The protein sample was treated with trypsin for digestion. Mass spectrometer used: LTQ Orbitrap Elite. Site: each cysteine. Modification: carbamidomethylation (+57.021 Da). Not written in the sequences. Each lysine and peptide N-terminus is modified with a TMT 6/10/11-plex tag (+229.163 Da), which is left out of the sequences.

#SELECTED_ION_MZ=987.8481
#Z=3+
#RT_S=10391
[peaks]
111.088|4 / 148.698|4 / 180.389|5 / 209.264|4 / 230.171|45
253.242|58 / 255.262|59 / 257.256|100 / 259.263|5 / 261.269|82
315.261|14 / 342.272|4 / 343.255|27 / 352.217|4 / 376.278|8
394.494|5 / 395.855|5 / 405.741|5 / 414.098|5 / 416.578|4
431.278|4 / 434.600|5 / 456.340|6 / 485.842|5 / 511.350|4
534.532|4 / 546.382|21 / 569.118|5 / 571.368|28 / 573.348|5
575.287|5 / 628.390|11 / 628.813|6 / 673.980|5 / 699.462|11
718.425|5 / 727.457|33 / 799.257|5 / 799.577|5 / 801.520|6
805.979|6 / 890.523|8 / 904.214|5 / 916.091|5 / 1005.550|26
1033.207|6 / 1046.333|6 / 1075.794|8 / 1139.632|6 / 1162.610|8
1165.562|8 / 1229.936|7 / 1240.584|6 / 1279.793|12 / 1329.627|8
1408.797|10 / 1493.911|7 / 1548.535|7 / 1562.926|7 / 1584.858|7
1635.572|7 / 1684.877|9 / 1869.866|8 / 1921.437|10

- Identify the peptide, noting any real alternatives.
  ILN[Deamidated]GVYDCVCEEGFKGDGIK (prob. 99%)

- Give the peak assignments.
  whole tag: 230.171
a1: 315.261
b1: 343.255
y1: 376.278
b2: 456.340
y3: 546.382
b3: 571.368
b4: 628.390
a5: 699.462
b5: 727.457
b6: 890.523
b7: 1005.550
y8: 1279.793

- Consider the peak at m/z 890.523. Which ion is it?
  The annotation at m/z 890.523 is b6, which stands for the first 6 residues (ILNGVY), charge 1+.

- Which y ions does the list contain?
  y1, y3 and y8.

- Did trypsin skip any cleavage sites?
  After K15; 1 in total.

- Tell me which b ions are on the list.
  b1, b2, b3, b4, b5, b6 and b7.